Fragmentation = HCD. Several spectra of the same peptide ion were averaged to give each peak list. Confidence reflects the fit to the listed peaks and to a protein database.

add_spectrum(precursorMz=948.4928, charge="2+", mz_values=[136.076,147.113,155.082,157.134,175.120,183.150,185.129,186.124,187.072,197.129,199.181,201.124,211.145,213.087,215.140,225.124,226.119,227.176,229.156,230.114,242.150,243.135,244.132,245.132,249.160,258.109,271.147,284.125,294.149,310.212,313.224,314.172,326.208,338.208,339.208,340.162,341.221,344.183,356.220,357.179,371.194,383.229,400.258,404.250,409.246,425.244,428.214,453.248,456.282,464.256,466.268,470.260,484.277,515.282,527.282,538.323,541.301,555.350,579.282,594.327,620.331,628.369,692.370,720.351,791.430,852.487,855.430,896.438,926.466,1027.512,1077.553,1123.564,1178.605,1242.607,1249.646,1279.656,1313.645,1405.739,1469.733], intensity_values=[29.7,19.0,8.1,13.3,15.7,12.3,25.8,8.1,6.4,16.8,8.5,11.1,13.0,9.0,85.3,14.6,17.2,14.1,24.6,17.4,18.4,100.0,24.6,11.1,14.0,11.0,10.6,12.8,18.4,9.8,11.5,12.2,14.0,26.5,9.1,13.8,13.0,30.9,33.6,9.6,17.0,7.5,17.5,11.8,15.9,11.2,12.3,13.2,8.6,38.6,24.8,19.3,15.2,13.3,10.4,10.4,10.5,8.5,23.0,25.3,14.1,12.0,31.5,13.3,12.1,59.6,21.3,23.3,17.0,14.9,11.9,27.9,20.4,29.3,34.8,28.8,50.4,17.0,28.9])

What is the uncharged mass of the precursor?
Neutral mass = 2 × (m/z − 1.00728) = 1894.971 Da.

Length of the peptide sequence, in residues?
It contains 18 residues.

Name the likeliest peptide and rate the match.
1. ELLAGVATNTAYLDGLM(+15.99)K (confident)

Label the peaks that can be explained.
Imm-Y at 136.076; y1 at 147.113; internal LA-CO at 157.134; internal LA at 185.129; internal LL-CO at 199.181; a2 at 215.140; b2-H2O at 225.124; internal LL at 227.176; internal LAG at 242.150; b2 at 243.135; y2 at 294.149; b3-H2O at 338.208; b3-H2O 13C at 339.208; internal LAGV at 341.221; b3 at 356.220; y4-CH4SO at 400.258; b4-H2O at 409.246; a5 at 456.282; y4 at 464.256; b5-H2O at 466.268; b5 at 484.277; y5-CH4SO at 515.282; y5 at 579.282; y6-CH4SO at 628.369; y6 at 692.370; y7-CH4SO at 791.430; y7 at 855.430; y8 at 926.466; y9 at 1027.512; y10-CH4SO at 1077.553; y11-CH4SO at 1178.605; y11 at 1242.607; y12-CH4SO at 1249.646; y12 at 1313.645; y14-CH4SO at 1405.739; y14 at 1469.733